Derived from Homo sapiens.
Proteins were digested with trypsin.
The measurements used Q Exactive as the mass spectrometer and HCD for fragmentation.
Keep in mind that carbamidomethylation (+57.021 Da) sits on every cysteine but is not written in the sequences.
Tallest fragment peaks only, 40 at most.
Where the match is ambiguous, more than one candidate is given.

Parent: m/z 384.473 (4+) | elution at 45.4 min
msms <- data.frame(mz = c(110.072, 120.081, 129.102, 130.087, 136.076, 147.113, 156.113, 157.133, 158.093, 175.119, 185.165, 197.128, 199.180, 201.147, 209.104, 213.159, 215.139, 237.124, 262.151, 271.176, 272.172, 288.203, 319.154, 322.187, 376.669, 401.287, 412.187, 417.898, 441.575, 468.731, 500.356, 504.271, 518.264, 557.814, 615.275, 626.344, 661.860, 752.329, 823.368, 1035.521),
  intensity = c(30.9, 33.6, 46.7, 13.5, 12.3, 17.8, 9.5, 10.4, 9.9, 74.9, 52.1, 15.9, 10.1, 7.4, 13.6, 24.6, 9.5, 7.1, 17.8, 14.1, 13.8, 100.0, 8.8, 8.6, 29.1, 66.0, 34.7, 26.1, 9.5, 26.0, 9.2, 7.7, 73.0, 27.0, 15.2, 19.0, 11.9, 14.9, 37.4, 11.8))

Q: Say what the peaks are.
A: 175.12 is y1 +R | 288.20 is y2 +I | 401.29 is y3 +I | 201.15 is y3^2 | 500.36 is y4 +V | 557.81 is y9^2 | 626.34 is y10^2 +H | 417.90 is y10^3 | 661.86 is y11^2 +A | 441.58 is y11^3 | 213.16 is b2 +VL | 1035.52 is b9 | 518.26 is b9^2 | 158.09 is y1-17 | 271.18 is y2-17 | 185.17 is a2 | 209.10 is internal-AH | 322.19 is internal-LAH | 110.07 is immonium H

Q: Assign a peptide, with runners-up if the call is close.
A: VLAHIRDDDVIIR (0.99)

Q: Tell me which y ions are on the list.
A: y1, y2, y3, y4, y9, y10 and y11.

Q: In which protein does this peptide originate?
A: Disintegrin and metalloproteinase domain-containing protein 17 (ADAM17, P78536), residues 127 to 139.

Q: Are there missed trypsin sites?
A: 1 (after R6).

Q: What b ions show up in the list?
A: b2 and b9.